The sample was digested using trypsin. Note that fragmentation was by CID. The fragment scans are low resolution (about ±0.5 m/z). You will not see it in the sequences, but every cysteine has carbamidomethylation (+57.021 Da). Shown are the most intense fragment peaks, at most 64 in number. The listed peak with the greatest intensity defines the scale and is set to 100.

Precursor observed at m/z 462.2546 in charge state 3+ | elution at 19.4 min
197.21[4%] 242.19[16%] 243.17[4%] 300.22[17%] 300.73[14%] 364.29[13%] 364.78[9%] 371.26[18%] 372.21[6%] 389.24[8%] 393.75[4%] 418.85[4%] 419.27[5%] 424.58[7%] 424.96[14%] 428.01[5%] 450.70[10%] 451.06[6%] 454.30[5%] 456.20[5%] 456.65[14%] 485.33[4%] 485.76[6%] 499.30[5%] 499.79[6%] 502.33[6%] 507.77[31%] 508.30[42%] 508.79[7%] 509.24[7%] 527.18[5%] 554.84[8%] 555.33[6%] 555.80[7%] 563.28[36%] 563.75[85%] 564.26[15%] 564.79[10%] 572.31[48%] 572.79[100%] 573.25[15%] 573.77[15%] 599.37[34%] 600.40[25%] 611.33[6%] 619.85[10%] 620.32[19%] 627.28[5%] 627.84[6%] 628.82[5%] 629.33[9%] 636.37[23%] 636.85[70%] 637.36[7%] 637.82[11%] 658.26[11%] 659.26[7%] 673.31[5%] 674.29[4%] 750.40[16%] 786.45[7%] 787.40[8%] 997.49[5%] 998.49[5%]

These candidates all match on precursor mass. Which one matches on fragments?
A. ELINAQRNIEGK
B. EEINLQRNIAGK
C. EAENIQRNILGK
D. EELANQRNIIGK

Answer: B

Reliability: almost certain
Annotated peaks:
| m/z | ion |
|---|---|
| 300.73 | y8(3+) |
| 364.29 | b6(2+) |
| 371.26 | y4-17 |
| 393.75 | y7(2+) |
| 450.70 | y8(2+) |
| 456.65 | prec-18(3+) |
| 485.33 | y5-17 |
| 499.30 | b8(2+) |
| 502.33 | y5 |
| 507.77 | y9(2+) |
| 563.75 | y10(2+) |
| 599.37 | b5 |
| 658.26 | y6 |
| 659.26 | y6 iso1 |
| 786.45 | y7 |
| 997.49 | b8 |